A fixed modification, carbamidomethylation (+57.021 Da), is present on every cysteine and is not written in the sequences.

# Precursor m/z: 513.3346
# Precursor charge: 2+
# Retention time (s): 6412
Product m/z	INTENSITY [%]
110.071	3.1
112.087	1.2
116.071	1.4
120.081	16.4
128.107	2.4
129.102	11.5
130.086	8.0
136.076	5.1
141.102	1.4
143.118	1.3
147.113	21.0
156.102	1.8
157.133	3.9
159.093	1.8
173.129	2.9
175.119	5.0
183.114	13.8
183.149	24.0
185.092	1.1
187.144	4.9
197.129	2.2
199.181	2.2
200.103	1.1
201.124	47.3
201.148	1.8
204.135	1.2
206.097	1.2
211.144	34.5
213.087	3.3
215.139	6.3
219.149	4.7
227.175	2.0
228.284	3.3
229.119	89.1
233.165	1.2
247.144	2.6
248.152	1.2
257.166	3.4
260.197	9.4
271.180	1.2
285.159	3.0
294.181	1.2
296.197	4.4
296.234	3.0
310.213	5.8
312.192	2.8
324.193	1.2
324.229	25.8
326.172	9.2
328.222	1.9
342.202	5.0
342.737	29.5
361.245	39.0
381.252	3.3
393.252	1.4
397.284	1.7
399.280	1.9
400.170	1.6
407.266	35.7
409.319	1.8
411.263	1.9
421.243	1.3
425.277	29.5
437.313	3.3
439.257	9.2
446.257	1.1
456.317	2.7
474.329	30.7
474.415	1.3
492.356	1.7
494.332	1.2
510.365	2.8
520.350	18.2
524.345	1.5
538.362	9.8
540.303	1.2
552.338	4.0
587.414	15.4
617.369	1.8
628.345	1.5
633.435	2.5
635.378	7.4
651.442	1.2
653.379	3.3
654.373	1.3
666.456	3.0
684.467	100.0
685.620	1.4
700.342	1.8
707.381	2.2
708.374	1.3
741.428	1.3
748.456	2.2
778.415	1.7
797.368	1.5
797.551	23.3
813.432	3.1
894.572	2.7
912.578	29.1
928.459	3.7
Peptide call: IDLPIITIK
Est. probability: 99%
Modifications: none
Calculated monoisotopic mass: 1024.6532 Da
Intensity explained: 75%
From protein: Luciferin 4-monooxygenase (101747041, A0A8R1WI92)
Location: 164-172
Organism: Bombyx mori
Fragment annotation: 129.10 [y1-H2O]; 130.09 [y1-NH3]; 147.11 [y1]; 183.15 [LP-CO internal]; 187.14 [IT-CO internal]; 197.13 [IT-H2O internal]; 199.18 [II-CO internal]; 201.12 [a2]; 211.14 [LP internal]; 215.14 [IT internal]; 227.18 [II internal]; 229.12 [b2]; 260.20 [y2]; 310.21 [IIT-H2O internal]; 324.19 [b3-H2O]; 324.23 [LPI internal]; 326.17 [DLP internal]; 328.22 [IIT internal]; 342.20 [b3]; 342.74 [y6++]; 361.25 [y3]; 399.28 [y7++]; 411.26 [a4]; 421.24 [b4-H2O]; 425.28 [PIIT internal]; 437.31 [LPII internal]; 439.26 [b4]; 456.32 [y4-H2O]; 474.33 [y4]; 524.35 [a5]; 538.36 [PIITI internal]; 552.34 [b5]; 587.41 [y5]; 666.46 [y6-H2O]; 684.47 [y6]; 748.46 [b7-H2O]; 797.55 [y7]; 894.57 [y8-H2O]; 912.58 [y8]

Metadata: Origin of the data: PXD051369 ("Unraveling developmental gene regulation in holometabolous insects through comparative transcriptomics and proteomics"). Sample: Bombyx mori. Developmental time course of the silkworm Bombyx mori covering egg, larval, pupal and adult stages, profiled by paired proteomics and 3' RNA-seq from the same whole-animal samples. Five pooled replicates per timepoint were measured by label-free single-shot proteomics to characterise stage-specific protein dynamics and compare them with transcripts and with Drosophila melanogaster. Recorded for this sample: material: whole animal; time: egg, freshly laid (white); stage: egg. The digesting enzyme was trypsin. The fragmentation method was HCD, and the measurements were made on Orbitrap Exploris 480.